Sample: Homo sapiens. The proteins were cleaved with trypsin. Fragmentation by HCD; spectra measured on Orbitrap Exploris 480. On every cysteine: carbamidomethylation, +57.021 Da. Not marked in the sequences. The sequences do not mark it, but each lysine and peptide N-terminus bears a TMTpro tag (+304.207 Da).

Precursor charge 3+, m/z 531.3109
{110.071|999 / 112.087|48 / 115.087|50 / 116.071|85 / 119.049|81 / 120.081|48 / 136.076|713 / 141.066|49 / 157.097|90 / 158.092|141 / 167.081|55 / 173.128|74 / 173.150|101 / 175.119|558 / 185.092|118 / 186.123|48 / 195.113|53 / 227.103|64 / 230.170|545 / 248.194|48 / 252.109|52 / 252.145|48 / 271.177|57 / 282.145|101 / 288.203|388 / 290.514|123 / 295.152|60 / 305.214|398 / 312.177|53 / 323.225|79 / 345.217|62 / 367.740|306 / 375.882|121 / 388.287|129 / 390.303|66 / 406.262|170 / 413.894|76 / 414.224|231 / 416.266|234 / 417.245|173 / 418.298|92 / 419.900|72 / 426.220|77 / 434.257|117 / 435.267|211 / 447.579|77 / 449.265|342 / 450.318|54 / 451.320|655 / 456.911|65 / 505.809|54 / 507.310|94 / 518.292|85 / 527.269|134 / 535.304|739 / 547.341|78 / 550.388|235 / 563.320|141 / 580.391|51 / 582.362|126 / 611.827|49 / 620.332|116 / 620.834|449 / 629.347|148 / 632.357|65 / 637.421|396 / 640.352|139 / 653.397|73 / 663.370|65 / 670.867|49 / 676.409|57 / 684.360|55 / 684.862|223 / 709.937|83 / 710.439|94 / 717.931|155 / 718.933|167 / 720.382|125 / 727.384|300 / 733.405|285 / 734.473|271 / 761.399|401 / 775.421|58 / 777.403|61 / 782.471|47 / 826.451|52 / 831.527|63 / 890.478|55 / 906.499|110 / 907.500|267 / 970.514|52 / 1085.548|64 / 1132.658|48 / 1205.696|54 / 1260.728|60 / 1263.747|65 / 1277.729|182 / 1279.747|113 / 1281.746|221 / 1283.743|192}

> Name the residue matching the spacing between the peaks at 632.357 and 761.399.
The residue mass of glutamate (E) is 129.043, which matches the gap of 129.042.

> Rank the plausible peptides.
TEPEPPSVK [0.99]

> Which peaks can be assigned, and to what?
int. PPS at 282.145, cleaved tag at 305.214, y4++ at 367.740, b1 at 406.262, y5++ at 416.266, y1 at 451.320, a2 at 507.310, b2 at 535.304, y2 at 550.388, b3 at 632.357, y3 at 637.421, a4 at 733.405, y4 at 734.473, b4 at 761.399, y5 at 831.527

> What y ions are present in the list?
y1, y2, y3, y4 and y5.